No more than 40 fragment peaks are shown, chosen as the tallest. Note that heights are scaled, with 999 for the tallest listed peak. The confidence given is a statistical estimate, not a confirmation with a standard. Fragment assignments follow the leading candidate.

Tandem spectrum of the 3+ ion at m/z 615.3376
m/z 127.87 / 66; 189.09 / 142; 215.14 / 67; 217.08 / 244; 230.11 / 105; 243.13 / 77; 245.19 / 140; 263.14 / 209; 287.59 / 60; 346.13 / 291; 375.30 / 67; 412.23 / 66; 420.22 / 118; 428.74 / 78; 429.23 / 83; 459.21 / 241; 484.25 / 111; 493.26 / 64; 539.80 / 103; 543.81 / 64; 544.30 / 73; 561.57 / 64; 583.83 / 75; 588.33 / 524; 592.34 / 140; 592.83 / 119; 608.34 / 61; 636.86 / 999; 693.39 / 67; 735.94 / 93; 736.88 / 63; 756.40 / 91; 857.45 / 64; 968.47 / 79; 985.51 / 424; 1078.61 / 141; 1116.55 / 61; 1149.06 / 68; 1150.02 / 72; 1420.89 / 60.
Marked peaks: 412.23: y4, 1078.61: y10, 539.80: y10 2+, 588.33: y11 2+, 636.86: y12 2+, 693.39: y13 2+, 217.08: b2, 346.13: b3, 459.21: b4, 189.09: a2, 215.14: int EL-CO, 230.11: int QT, 243.13: int EL
Hits:
1. SEELLPPPVQTQIKGHA (prob. 0.90)
PTMs: none; Theoretical neutral mass: 1842.9840 Da; Share of listed intensity explained: 54%; Backbone bonds with an ion: 7 of 16; Species: Homo sapiens; Order taken from the database: S1-E2, P8-I13, K14-A17

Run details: Sample source (organism): Homo sapiens. Immunopeptidomics of patient-derived diffuse intrinsic pontine glioma (DIPG) cell lines to find HLA class I-presented peptide targets for immunotherapy. Four HLA-A*02:01-positive cell lines were lysed and HLA complexes captured sequentially, first with the anti-HLA-A2 antibody BB7.2, then with the pan class I antibody W6/32, giving one run per antibody per line. The sample: strain: SU-DIPG27; material: cultured cells; health: diffuse intrinsic pontine glioma; medium: tumor stem medium; extract: HLA-A2 peptide pull-down (BB7.2); method: Q Exactive Plus, nanoLC-MS/MS DDA. Digestion protocol: none (no protease). Fragmented using HCD.